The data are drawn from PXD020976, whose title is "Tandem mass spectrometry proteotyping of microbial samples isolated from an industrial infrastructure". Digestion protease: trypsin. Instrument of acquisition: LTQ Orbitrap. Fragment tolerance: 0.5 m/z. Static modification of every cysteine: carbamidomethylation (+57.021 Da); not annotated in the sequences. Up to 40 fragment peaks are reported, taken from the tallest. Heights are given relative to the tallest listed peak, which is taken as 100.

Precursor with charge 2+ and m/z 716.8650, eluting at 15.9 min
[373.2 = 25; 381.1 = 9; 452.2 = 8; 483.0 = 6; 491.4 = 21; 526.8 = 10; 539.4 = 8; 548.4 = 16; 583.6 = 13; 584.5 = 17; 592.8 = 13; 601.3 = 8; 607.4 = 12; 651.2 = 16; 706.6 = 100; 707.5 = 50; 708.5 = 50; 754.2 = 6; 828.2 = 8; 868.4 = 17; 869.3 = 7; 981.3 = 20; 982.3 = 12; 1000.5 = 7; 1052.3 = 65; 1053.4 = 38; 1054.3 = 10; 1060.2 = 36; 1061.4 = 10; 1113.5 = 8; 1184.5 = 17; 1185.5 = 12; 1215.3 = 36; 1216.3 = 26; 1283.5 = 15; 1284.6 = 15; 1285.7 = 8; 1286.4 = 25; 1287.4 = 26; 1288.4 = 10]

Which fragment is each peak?
y3 381.1; y4 452.2; y9 1060.2; b3 373.2; b5 607.4; b6 754.2; b7 868.4; b8 981.3; b8(2+) 491.4; b9 1052.3; b9(2+) 526.8; b10 1215.3; b11 1286.4; b7 iso1 869.3; b8 iso1 982.3; b9 iso1 1053.4; y9 iso1 1061.4; b10 iso1 1216.3

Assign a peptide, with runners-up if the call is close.
- RTDAYFNLAYAK, very high

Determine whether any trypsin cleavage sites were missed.
1 skipped, after R1.

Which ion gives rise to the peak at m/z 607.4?
m/z 607.4, ion b5, the first 5 residues (RTDAY), charge 1+.